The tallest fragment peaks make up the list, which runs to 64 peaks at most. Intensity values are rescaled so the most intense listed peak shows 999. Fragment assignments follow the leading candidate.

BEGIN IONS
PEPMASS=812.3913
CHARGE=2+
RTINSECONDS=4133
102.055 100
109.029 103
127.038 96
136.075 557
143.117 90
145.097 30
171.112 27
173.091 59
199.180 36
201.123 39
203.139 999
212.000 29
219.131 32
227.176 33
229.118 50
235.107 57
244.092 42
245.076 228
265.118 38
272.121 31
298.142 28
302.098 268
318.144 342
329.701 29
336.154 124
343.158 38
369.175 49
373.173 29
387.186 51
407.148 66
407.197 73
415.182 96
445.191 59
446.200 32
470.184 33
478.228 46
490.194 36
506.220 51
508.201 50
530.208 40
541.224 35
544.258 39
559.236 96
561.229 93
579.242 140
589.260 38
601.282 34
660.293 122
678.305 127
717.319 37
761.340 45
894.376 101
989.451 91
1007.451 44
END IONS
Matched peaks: 102.055 -> immonium E, 136.075 -> immonium Y, 143.117 -> int(GI-CO), 145.097 -> a2, 171.112 -> int(GI), 173.091 -> b2, 199.180 -> int(IL-CO), 201.123 -> int(VT), 203.139 -> y2, 227.176 -> int(IL), 229.118 -> int(DI), 235.107 -> int(YA), 244.092 -> int(AGD), 245.076 -> int(DE), 265.118 -> int(TY), 272.121 -> int(GDV), 302.098 -> int(DEG), 318.144 -> b3-H2O, 336.154 -> b3, 343.158 -> int(AGDV), 373.173 -> int(GDVT), 407.197 -> b4, 415.182 -> int(IDEG), 445.191 -> int(TDID), 446.200 -> b5-H2O, 561.229 -> b6-H2O, 579.242 -> b6, 660.293 -> b7-H2O, 678.305 -> b7, 761.340 -> b8-H2O, 894.376 -> b9, 989.451 -> b10-H2O, 1007.451 -> b10
Proposed peptide: ATYAGDVTDIDEGILA
Confidence: 0.99
Not ruled out: nothing close
Modified residues: none
Monoisotopic mass: 1622.7675 Da
Precursor error: +0.3 ppm
Bond coverage: 8 of 15
Cleavage: one end was not made by the enzyme
Residues whose order the peaks leave open: A1-T2, G5-D6, T8-D9, D11-I14, L15-A16

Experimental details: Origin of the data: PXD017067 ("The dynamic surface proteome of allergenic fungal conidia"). Digestion was done with trypsin. The peptides were measured on Q Exactive.